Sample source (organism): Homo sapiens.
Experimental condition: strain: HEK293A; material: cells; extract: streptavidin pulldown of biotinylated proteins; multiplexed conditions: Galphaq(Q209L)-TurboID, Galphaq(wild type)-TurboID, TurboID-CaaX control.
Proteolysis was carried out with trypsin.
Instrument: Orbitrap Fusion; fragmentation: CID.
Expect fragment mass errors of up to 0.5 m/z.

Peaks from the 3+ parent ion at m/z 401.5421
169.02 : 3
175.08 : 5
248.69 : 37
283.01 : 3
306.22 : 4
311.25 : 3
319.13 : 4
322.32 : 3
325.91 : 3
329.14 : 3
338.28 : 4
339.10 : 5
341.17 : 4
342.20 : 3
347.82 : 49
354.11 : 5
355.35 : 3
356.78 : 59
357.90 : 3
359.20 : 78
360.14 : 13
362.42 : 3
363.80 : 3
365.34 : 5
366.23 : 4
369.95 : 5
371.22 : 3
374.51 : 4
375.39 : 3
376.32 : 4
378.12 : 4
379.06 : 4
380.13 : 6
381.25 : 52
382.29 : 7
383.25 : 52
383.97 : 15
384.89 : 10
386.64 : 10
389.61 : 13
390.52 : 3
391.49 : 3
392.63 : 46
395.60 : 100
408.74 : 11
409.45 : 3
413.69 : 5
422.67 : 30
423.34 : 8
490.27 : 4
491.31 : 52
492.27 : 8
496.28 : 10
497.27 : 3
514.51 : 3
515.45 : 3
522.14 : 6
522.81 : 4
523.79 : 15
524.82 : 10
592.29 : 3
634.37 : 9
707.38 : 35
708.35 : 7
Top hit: [TMTpro]-ADTDHPSR
P(correct): 99%
Intensity explained: 50%
Bond coverage: 6 of 7
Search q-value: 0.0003
Order not shown by the fragments: P6-S7
Fragment matches:
175.08,y1
248.69,y4^2
356.78,y6^2
359.20,y3
360.14,y3 isotope
376.32,b1
395.60,p-H2O^3
422.67,b5^2
491.31,b2
492.27,b2 isotope
496.28,y4
497.27,y4 isotope
592.29,b3
707.38,b4
708.35,b4 isotope